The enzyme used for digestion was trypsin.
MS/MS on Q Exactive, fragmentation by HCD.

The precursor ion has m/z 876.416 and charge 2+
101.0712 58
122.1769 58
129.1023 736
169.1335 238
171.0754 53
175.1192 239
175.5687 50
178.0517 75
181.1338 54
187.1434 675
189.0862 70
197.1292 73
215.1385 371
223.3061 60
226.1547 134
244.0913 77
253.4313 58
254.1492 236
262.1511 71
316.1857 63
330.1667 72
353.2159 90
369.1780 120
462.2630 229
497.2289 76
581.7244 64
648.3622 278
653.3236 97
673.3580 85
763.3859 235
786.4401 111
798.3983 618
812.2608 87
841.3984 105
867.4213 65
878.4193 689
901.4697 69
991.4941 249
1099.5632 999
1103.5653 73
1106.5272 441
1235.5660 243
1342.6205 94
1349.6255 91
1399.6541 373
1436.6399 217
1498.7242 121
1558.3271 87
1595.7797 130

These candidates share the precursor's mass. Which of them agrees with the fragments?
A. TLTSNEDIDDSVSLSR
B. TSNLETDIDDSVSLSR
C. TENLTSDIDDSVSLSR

It is A, TLTSNEDIDDSVSLSR. For the b and y ions, the match counts are 13 for A, 9 for B and 8 for C.

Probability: 0.99
Labelled peaks:
| m/z | ion |
|---|---|
| 878.4193 | y8 |
| 187.1434 | a2 |
| 1106.5272 | y10 |
| 215.1385 | b2 |
| 648.3622 | y6 |
| 991.4941 | y9 |
| 1235.5660 | y11 |
| 175.1192 | y1 |
| 763.3859 | y7 |
| 462.2630 | y4 |
| 1436.6399 | y13 |
| 1349.6255 | y12 |
| 244.0913 | NE internal |
| 197.1292 | b2-H2O |
| 262.1511 | y2 |
| 189.0862 | TS internal |
| 867.4213 | precursor-H2O^2 |
| 316.1857 | b3 |
| 171.0754 | TS-H2O internal |